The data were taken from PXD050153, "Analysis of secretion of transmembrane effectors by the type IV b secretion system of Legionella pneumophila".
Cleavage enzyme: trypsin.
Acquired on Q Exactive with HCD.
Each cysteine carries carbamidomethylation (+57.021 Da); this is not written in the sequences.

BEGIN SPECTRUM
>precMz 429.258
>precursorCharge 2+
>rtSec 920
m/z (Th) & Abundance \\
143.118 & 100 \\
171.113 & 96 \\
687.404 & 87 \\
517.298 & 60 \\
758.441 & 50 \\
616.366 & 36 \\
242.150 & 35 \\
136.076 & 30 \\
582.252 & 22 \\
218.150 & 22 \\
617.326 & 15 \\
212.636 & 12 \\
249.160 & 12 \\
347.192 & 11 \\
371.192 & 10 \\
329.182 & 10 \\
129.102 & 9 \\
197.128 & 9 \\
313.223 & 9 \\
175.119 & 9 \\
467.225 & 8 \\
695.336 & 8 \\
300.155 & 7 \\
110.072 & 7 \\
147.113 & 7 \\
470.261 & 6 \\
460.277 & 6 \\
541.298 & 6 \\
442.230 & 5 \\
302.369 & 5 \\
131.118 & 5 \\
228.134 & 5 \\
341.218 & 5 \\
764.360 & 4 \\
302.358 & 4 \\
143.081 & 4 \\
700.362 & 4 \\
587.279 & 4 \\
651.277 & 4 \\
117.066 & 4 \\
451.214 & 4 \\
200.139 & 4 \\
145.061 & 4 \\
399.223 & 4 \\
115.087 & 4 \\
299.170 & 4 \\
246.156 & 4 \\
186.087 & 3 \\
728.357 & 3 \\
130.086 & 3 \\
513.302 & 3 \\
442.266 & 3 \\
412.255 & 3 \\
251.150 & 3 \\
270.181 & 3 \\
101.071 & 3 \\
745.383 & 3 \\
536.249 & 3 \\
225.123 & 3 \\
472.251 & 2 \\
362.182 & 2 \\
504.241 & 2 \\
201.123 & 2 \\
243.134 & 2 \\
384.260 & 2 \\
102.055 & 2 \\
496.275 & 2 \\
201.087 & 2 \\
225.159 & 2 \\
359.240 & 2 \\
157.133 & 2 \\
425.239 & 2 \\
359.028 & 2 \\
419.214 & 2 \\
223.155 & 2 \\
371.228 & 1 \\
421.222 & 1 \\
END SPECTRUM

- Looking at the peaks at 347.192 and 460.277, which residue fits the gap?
  A residue mass of 113.084, that of leucine or isoleucine (L/I), matches the observed gap of 113.085.

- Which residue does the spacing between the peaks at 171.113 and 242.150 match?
  The interval measures 71.037 and matches alanine (A), residue mass 71.037.

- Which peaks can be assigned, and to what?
  102.055 = immonium E; 115.087 = internal AA-CO; 129.102 = y1-H2O; 130.086 = y1-NH3; 143.081 = internal AA; 143.118 = a2; 147.113 = y1; 171.113 = b2; 200.139 = y2-H2O; 201.087 = internal EA; 201.123 = y2-NH3; 218.150 = y2; 225.123 = internal LE-H2O; 228.134 = internal AVG; 242.150 = b3; 243.134 = internal LE; 270.181 = internal VGL; 299.170 = internal AAVG; 300.155 = internal GLE; 313.223 = a4; 329.182 = y3-H2O; 341.218 = b4; 347.192 = y3; 371.192 = internal GLEA; 399.223 = internal VGLE; 442.266 = y4-H2O; 460.277 = y4; 517.298 = y5; 616.366 = y6; 687.404 = y7; 758.441 = y8

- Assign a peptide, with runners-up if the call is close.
  VAAVGLEAK (confidence 99%)

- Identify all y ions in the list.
  y1, y2, y3, y4, y5, y6, y7 and y8.

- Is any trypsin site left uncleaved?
  The peptide contains none.

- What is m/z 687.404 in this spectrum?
  Ion: y7. m/z: 687.404. Corresponds to the last 7 residues (AVGLEAK), charge 1+.